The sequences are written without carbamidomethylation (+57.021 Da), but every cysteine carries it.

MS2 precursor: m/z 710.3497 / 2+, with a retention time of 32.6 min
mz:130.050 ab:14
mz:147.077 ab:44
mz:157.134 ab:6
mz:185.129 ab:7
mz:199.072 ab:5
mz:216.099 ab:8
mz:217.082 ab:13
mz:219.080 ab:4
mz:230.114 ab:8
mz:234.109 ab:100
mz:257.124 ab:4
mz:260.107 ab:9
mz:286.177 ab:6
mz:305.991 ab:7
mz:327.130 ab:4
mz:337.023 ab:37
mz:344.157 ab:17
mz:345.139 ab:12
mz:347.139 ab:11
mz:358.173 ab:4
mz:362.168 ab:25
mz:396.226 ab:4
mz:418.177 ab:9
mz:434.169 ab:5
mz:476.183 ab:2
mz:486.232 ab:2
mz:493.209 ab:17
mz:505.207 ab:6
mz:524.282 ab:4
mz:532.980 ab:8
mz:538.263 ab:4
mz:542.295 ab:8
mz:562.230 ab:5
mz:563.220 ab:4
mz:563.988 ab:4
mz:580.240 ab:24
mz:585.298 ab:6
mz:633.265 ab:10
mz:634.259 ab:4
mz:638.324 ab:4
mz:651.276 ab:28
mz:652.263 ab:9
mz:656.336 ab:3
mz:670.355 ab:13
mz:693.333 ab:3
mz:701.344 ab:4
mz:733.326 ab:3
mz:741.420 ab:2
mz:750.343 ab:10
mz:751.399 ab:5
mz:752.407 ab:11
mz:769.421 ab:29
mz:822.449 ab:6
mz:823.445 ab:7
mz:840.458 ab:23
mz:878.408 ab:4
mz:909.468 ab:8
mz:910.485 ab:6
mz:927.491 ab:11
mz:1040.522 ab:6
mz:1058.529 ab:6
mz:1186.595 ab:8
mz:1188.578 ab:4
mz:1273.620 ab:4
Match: ALTQQQVASMQSQ
Assignment confidence: firm
Competing matches: none
Mods: none; Calculated monoisotopic mass: 1418.6824 Da; Error: +1.7 ppm; Bonds covered: 10 of 12; Source protein: Ferredoxin-fold anticodon-binding domain-containing protein 1 (FDXACB1, Q9BRP7); Residues: 598-610; Measured neutral mass: 1418.685 Da
Annotated peaks: 130.050 y1-NH3 | 147.077 y1 | 157.134 a2 | 185.129 b2 | 216.099 y2-H2O | 217.082 y2-NH3 | 219.080 int. SM | 230.114 int. TQ | 234.109 y2 | 257.124 int. QQ | 260.107 int. MQ | 286.177 b3 | 344.157 y3-H2O | 345.139 y3-NH3 | 347.139 int. SMQ | 358.173 int. TQQ | 362.168 y3 | 396.226 b4-H2O | 418.177 int. ASMQ | 434.169 int. SMQS | 476.183 y4-NH3 | 486.232 int. TQQQ | 493.209 y4 | 524.282 b5-H2O | 542.295 b5 | 562.230 y5-H2O | 563.220 y5-NH3 | 580.240 y5 | 633.265 y6-H2O | 634.259 y6-NH3 | 651.276 y6 | 670.355 b6 | 701.344 precursor-H2O++ | 733.326 y7-NH3 | 750.343 y7 | 769.421 b7 | 822.449 b8-H2O | 840.458 b8 | 878.408 y8 | 927.491 b9 | 1040.522 b10-H2O | 1058.529 b10 | 1186.595 b11 | 1273.620 b12

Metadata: This sample is of Homo sapiens origin. The spectra were recorded with HCD fragmentation.